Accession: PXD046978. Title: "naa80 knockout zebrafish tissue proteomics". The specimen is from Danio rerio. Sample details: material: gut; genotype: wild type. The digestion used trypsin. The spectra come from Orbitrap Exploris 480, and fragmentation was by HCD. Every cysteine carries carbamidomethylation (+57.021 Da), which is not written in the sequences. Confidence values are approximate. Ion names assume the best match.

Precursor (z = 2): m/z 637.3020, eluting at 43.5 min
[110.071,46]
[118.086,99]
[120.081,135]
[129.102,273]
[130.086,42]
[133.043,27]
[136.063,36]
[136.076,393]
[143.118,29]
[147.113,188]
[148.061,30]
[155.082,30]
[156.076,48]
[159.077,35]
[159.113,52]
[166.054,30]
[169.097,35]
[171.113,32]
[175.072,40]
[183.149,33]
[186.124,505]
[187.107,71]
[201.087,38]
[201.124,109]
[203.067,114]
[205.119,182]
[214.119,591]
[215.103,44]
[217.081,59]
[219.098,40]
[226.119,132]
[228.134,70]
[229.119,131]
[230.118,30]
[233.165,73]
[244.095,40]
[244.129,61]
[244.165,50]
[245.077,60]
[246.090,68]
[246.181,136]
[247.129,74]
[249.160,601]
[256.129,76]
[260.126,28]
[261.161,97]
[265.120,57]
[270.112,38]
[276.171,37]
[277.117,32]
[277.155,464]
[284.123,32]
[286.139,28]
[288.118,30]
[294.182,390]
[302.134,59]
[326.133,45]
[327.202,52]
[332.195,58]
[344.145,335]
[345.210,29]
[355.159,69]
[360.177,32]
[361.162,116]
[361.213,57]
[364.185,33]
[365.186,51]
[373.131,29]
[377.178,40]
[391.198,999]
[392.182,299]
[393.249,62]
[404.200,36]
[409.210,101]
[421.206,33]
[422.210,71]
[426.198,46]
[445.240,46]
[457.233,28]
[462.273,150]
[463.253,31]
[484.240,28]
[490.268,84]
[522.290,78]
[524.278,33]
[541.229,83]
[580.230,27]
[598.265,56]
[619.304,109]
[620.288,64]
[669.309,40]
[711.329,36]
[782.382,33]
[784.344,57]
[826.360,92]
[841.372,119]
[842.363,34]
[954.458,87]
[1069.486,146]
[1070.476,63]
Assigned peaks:
* 118.086 = y1 +V
* 205.119 = y2 +S
* 244.129 = b2 +DK
* 669.309 = b6
* 784.344 = b7 +D
* 841.372 = b8 +G
* 954.458 = b9 +I
* 1069.486 = b10 +D
* 187.107 = y2-H2O
* 302.134 = y3-H2O
* 226.119 = b2-H2O
Top candidate: DKPQEADGIDSV
Assignment confidence: probable, 85%
Mods: none; Elemental formula: C52H84N14O23; Error: +4.8 ppm; Matched intensity: 10%; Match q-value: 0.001; Protein match: Eukaryotic translation initiation factor 3 subunit B (eif3ba, X1WET9); Location: 43-54; Taxon: Danio rerio; Specificity: one end was not made by the enzyme